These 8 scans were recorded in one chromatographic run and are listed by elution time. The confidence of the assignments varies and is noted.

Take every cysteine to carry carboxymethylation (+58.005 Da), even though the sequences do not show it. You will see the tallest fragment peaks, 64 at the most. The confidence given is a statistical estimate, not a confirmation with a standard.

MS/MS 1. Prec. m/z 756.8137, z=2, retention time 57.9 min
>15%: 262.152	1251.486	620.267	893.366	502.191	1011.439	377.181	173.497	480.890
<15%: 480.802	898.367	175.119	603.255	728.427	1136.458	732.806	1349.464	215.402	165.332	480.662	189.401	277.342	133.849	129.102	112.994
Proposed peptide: [+27.9949]-SRDDLYDQDDSR, probability 65%; or S[+27.9949]RDDLYDQDDSR, probability 15%
Peak labels (top candidate): 175.119: y1, 262.152: y2, 377.181: y3, 620.267: y5, 898.367: y7, 1011.439: y8, 502.191: b4, 893.366: b7, 1136.458: b9, 1251.486: b10

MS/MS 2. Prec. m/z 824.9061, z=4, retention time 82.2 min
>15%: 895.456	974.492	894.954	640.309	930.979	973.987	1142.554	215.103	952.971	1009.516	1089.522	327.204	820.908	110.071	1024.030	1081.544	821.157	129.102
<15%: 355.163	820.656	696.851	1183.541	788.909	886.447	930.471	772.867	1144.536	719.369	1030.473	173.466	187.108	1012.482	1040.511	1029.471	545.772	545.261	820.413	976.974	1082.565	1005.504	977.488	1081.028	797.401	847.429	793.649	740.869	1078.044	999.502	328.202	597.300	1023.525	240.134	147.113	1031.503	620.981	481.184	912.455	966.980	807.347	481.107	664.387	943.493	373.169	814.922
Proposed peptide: not identified

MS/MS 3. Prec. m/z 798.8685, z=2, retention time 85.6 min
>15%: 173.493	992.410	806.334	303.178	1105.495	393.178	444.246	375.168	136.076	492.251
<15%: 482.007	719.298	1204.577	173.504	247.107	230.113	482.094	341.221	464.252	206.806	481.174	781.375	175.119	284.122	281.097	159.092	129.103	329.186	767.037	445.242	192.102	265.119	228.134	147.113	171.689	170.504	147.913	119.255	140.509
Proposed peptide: YTQVLWSGS[+27.9949]EDQR, probability 85%
Peak labels: 175.119: y1, 303.178: y2, 719.298: y6, 806.334: y7, 992.410: y8, 1105.495: y9, 1204.577: y10, 265.119: b2, 393.178: b3, 492.251: b4, 247.107: b2-H2O, 375.168: b3-H2O, 464.252: a4, 228.134: internal QV, 230.113: internal TQ, 329.186: internal TQV, 341.221: internal QVL, 136.076: imm Y, 159.092: imm W

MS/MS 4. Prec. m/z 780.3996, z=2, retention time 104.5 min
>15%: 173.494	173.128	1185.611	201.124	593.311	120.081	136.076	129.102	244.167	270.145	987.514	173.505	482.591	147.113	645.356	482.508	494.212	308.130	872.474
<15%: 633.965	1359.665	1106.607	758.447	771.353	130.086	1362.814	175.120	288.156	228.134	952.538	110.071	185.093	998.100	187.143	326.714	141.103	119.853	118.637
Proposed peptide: SLSSPTDNLELS[+27.9949]LR, probability 85%
Peak labels: 175.120: y1, 645.356: y5, 758.447: y6, 872.474: y7, 987.514: y8, 1185.611: y10, 593.311: y10(2+), 1359.665: y12, 201.124: b2, 288.156: b3, 270.145: b3-H2O, 173.128: a2, 185.093: internal SP, 228.134: internal NL

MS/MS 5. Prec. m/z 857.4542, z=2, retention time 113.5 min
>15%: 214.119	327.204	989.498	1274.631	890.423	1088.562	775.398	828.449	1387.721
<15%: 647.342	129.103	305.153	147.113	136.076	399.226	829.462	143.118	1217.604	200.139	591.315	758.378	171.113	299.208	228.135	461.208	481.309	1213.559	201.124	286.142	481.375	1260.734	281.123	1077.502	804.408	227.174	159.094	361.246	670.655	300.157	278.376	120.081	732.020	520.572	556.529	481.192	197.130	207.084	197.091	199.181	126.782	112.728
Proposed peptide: VNIIGEVVDQGS[+27.9949]TNLK, probability 60%; or VNIIGEVVDQGST[+27.9949]NLK, probability 25%
Peak labels (top candidate): 147.113: y1, 647.342: y6, 775.398: y7, 890.423: y8, 989.498: y9, 1088.562: y10, 1217.604: y11, 1274.631: y12, 1387.721: y13, 214.119: b2, 327.204: b3, 129.103: y1-H2O, 758.378: y7-NH3, 197.091: b2-NH3, 299.208: a3, 143.118: internal IG-CO, 171.113: internal IG, 199.181: internal II-CO, 200.139: internal NI-CO, 227.174: internal II, 228.135: internal NI, 286.142: internal GEV, 300.157: internal IGE, 399.226: internal IGEV

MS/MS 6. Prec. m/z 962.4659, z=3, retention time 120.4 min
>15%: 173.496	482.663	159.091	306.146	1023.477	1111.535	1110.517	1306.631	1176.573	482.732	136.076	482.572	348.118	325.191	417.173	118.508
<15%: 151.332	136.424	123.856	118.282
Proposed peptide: AYAASPTSITVTWETPVSGN[+0.9840]GEIQNYK, probability 50%; or AYAASPTSITVTWETPVSGNGEIQN[+0.9840]YK, probability 10%
Peak labels (top candidate): 1023.477: y9, 1110.517: y10, 1306.631: y12, 306.146: b3, 136.076: imm Y, 159.091: imm W

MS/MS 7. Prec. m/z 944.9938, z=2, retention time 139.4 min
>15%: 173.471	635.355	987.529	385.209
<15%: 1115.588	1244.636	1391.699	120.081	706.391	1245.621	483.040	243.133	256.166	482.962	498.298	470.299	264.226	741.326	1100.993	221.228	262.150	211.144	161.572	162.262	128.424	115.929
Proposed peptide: AALELFEQE[-18.0106]GLAPYLSR, probability 85%
Peak labels: 262.150: y2, 635.355: y5, 706.391: y6, 987.529: y9, 1115.588: y10, 1244.636: y11, 1391.699: y12, 256.166: b3, 385.209: b4, 498.298: b5, 470.299: a5, 243.133: internal LE, 120.081: imm F

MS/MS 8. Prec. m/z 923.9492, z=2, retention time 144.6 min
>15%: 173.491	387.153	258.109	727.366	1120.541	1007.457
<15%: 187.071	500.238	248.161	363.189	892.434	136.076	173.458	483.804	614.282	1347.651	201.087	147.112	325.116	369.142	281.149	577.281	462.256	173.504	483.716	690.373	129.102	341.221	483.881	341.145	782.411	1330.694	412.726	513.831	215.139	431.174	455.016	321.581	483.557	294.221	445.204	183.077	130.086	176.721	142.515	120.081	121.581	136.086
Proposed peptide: [+27.9949]-TAGELNLLDSDLDVDTK, probability 85%
Peak labels: 147.112: y1, 248.161: y2, 363.189: y3, 462.256: y4, 577.281: y5, 690.373: y6, 892.434: y8, 1007.457: y9, 1120.541: y10, 1347.651: y12, 201.087: b2, 258.109: b3, 387.153: b4, 500.238: b5, 614.282: b6, 727.366: b7, 129.102: y1-H2O, 130.086: y1-NH3, 183.077: b2-H2O, 369.142: b4-H2O, 187.071: internal GE, 341.221: internal LNL

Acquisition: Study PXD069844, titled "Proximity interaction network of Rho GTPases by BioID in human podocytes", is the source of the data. The sample was taken from Homo sapiens. BioID proximity labelling in immortalized human podocytes with BirA-tagged RhoA, Rac1 and Cdc42 baits. Baits cover wild-type, nucleotide-free and constitutively active forms to map interactors of each nucleotide state. Conditions of this sample: material: immortalized podocytes, streptavidin pulldown; treatment: BioID bait Rac1; genotype: nucleotide-free mutant. The enzyme used for digestion was trypsin. MS instrument: Orbitrap Fusion.